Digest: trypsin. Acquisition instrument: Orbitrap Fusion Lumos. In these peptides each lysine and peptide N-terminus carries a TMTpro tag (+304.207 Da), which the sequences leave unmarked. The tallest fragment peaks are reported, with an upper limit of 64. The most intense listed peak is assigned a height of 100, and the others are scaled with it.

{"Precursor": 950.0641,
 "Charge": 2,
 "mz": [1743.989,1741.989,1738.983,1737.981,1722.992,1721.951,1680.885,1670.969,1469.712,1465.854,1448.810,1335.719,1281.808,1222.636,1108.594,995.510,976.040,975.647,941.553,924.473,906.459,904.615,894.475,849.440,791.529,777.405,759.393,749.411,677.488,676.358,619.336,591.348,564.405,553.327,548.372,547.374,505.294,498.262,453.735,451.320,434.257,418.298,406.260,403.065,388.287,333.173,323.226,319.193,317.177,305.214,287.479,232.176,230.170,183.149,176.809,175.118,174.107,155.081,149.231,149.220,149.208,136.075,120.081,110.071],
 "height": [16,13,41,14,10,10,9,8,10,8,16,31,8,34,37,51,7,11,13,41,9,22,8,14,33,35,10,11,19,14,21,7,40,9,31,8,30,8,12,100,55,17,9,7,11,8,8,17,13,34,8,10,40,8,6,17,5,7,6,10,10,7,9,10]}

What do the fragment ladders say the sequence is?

The precursor's neutral mass is 1898.114 Da, given m/z 950.0641 and charge 2+.

The y-ion series, read from the C-terminus, with a start of 19.018 (water plus a proton):
y1 451.320: +432.302 = K(+304.21)
y2 564.405: +113.085 = L/I
y3 677.488: +113.083 = L/I
y4 791.529: +114.041 = N
y5 904.615: +113.086 = L/I
y6 975.647: +71.032 = A
y? 1465.854: +490.207 = a stretch of undetermined residues
Delta (MH+ - last y): 433.27 = E with the terminal +304.21

b series, read from the N-terminus, starting from a proton (1.007):
b1 434.257: +433.250 = E with the terminal +304.21
b2 505.294: +71.037 = A
b3 619.336: +114.042 = N
b4 676.358: +57.022 = G
b5 777.405: +101.047 = T
b6 924.473: +147.068 = F
b7 995.510: +71.037 = A
b8 1108.594: +113.084 = L/I
b9 1222.636: +114.042 = N
b10 1335.719: +113.083 = L/I
b11 1448.810: +113.091 = L/I
MH+ less water exceeds the last b ion by 432.30, corresponding to K(+304.21)

We match the spectrum to EANGTFALNLLK, calculated mass 1898.112 Da. Note that the steps do not separate L from I.

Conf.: very high
Annotation:
m/z 120.08: Imm-F
m/z 305.21: tag ion
m/z 406.26: a1+
m/z 434.26: b1+
m/z 451.32: y1+
m/z 505.29: b2+
m/z 547.37: y2-NH3+
m/z 564.41: y2+
m/z 619.34: b3+
m/z 676.36: b4+
m/z 677.49: y3+
m/z 749.41: a5+
m/z 759.39: b5-H2O+
m/z 777.41: b5+
m/z 791.53: y4+
m/z 904.62: y5+
m/z 906.46: b6-H2O+
m/z 924.47: b6+
m/z 941.55: parent-NH3++
m/z 975.65: y6+
m/z 995.51: b7+
m/z 1108.59: b8+
m/z 1222.64: b9+
m/z 1335.72: b10+
m/z 1448.81: b11+
m/z 1465.85: y11+